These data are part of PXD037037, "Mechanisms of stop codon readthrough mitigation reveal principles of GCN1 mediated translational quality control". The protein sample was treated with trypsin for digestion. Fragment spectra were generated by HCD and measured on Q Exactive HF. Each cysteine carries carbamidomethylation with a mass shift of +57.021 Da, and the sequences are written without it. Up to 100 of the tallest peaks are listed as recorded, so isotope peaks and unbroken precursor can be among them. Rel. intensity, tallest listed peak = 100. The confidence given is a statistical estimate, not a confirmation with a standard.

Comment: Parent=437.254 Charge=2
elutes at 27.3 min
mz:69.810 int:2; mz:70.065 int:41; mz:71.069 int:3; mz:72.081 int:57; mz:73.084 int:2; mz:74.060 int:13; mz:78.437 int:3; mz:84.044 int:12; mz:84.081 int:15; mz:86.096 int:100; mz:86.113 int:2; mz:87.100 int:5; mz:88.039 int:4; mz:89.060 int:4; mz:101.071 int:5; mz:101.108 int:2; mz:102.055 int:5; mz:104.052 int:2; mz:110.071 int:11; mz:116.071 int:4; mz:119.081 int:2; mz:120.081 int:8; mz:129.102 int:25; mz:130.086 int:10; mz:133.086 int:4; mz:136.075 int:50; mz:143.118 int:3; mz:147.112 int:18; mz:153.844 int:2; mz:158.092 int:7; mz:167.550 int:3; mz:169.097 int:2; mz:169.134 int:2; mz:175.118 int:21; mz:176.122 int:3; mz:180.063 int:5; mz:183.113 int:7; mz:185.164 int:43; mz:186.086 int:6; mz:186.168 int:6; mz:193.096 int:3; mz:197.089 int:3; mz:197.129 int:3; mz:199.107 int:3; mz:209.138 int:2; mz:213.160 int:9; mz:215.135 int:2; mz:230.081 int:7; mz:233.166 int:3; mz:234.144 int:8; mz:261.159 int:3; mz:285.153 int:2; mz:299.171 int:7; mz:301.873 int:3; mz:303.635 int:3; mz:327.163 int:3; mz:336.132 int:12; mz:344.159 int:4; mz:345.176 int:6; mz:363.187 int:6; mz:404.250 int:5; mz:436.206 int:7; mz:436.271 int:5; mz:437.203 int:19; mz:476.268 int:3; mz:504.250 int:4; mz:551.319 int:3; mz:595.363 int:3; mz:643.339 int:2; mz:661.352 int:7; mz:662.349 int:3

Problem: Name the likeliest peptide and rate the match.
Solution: {"LVNAIESK": "almost certain, 98%"}

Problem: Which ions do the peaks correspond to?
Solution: 72.081 (Imm-V), 73.084 (Imm-V 13C), 84.044 (Imm-E-H2O), 84.081 (Imm-K-NH3), 86.096 (Imm-L/I), 87.100 (Imm-L/I 13C), 101.108 (Imm-K), 102.055 (Imm-E), 129.102 (y1-H2O), 130.086 (y1-NH3), 147.112 (y1), 158.092 (internal-NA-CO), 185.164 (a2), 186.086 (internal-NA), 186.168 (a2 13C), 213.160 (b2), 234.144 (y2), 285.153 (internal-VNA), 299.171 (internal-NAI), 345.176 (y3-H2O), 363.187 (y3), 476.268 (y4), 643.339 (y6-H2O), 661.352 (y6), 662.349 (y6 13C)

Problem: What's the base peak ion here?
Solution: m/z: 86.096 | Ion: Imm-L/I | Description: the immonium ion of leucine or isoleucine

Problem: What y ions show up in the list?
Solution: y1, y2, y3, y4 and y6.